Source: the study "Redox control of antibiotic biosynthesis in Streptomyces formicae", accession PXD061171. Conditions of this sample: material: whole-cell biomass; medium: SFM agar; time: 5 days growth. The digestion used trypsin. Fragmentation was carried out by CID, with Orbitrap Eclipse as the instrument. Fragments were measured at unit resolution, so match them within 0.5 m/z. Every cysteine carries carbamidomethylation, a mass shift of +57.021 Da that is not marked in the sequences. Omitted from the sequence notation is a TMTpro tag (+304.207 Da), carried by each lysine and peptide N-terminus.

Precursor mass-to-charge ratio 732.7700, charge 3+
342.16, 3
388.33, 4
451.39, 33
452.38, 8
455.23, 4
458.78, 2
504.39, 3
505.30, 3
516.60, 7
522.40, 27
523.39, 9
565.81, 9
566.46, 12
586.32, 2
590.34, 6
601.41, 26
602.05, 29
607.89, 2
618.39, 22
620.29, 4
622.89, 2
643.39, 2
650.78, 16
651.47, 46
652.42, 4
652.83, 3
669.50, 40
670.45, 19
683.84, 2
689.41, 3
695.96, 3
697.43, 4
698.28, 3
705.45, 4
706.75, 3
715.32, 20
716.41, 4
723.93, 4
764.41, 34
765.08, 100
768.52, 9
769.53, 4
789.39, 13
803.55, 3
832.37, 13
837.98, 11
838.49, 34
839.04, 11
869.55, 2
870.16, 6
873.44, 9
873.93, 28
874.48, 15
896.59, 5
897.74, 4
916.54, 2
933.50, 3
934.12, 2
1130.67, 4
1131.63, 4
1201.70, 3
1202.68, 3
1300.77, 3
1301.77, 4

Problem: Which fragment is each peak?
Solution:
ion	m/z
y1 +K	451.39
y2 +A	522.40
y3 +F	669.50
y4 +V	768.52
y5 +Q	896.59
y10++	697.43
b4	803.55
b5 +I	916.54
b7 +DV	1130.67
b7++	565.81
b8 +A	1201.70
b8++	601.41
b9 +V	1300.77
b9++	650.78
b10++ +Q	715.32
b11++ +V	764.41
b12++ +F	837.98
b13++ +A	873.93
y2-H2O	504.39
y1 isotope	452.38
y2 isotope	523.39
y3 isotope	670.45
y4 isotope	769.53

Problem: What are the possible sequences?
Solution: EQQIIDVAVQVFAK
Estimated confidence: 99%

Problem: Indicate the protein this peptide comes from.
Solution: Transcriptional regulator, TetR family (KY5_2838c, A0A291Q8L0), residues 13 to 26.